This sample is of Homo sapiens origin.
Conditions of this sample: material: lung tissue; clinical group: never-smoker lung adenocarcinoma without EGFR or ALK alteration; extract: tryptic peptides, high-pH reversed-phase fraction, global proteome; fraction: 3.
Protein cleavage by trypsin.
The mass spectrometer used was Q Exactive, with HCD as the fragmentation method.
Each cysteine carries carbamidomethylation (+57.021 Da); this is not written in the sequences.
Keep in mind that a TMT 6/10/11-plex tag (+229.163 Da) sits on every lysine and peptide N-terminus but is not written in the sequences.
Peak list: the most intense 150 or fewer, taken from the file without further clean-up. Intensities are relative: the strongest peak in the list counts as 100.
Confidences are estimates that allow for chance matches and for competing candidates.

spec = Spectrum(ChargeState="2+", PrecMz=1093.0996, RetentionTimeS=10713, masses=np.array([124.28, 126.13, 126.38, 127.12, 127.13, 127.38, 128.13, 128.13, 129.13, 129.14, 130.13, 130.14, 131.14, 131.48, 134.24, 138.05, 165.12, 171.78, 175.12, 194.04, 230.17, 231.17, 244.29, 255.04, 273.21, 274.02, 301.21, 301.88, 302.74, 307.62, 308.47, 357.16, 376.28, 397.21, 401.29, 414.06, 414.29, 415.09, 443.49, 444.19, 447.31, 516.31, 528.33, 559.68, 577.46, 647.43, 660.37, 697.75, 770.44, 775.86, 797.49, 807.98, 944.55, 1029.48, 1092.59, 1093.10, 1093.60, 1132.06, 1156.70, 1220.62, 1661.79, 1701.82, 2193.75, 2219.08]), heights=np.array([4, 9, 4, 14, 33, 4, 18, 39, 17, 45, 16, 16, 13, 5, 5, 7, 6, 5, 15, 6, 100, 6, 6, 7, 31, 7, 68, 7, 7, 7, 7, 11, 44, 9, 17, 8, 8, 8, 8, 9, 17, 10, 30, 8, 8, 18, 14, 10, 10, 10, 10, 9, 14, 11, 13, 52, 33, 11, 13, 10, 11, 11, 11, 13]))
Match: AINCPEDIVFPALDILR (confident)
Modified residues: only the fixed ones | Explained intensity: 64% | Cleavages seen: 9 of 16 | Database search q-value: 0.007 | Residues whose order the peaks leave open: C4-D7, I8-V9, P11-L13
Peaks accounted for: 175.12 y(1), 401.29 y(3), 516.31 y(4), 797.49 y(7), 944.55 y(8), 1156.70 y(10), 301.21 b(1), 414.29 b(2), 528.33 b(3), 1029.48 b(7), 273.21 a(1), 1093.10 precursor++, 397.21 internal-PALD, 230.17 cleaved tag, 126.13 tag reporter, 127.12 tag reporter, 127.13 tag reporter, 128.13 tag reporter, 128.13 tag reporter, 129.13 tag reporter, 129.14 tag reporter, 130.13 tag reporter, 130.14 tag reporter, 131.14 tag reporter, 231.17 cleaved tag isotope, 1093.60 precursor++ isotope